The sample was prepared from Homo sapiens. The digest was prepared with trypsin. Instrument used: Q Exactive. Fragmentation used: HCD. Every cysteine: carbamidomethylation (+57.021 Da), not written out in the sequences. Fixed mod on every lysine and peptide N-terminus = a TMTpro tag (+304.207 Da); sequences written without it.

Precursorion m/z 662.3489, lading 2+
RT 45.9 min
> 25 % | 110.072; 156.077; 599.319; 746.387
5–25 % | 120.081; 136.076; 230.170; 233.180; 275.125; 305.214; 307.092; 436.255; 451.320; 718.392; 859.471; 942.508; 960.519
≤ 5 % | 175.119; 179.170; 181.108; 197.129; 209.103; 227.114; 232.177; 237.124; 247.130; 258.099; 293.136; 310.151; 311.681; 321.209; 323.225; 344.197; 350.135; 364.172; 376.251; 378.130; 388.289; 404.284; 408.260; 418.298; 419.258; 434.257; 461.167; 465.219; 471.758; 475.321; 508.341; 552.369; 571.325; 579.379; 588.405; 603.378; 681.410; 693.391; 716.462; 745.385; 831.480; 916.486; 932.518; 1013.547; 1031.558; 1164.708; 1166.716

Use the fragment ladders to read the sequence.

Precursor record: m/z 662.3489 | charge 2+ | neutral mass 1322.683 Da.

Start at 19.018 (water plus a proton) and follow the y series from the C-terminus:
y1 156.077: +137.059 = H
y2 293.136: +137.059 = H
y3 364.172: +71.036 = A
y4 465.219: +101.047 = T
Last y ion to MH+: 858.47 = a gap of unknown composition

b ions, from the N-terminus, starting at a proton (1.007):
b1 436.255: +435.248 = M with the terminal +304.21
b2 599.319: +163.064 = Y
b3 746.387: +147.068 = F
b4 859.471: +113.084 = L/I
b5 960.519: +101.048 = T
b6 1031.558: +71.039 = A
What remains between the final b ion and the whole peptide (MH+, less water)? 274.12 = a mass that would fit H + H

The peptide comes out as MYFLTAHH, calculated mass 1322.677 Da. Caveat: nothing in these steps tells L from I.

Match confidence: highly likely
Assignments:
m/z 110.072: immonium H
m/z 120.081: immonium F
m/z 136.076: immonium Y
m/z 156.077: y1
m/z 181.108: int(AH-CO)
m/z 209.103: int(AH)
m/z 275.125: y2-H2O
m/z 293.136: y2
m/z 305.214: intact tag
m/z 310.151: int(TAH)
m/z 364.172: y3
m/z 408.260: a1
m/z 436.255: b1
m/z 465.219: y4
m/z 571.325: a2
m/z 599.319: b2
m/z 718.392: a3
m/z 746.387: b3
m/z 831.480: a4
m/z 859.471: b4
m/z 932.518: a5
m/z 942.508: b5-H2O
m/z 960.519: b5
m/z 1013.547: b6-H2O
m/z 1031.558: b6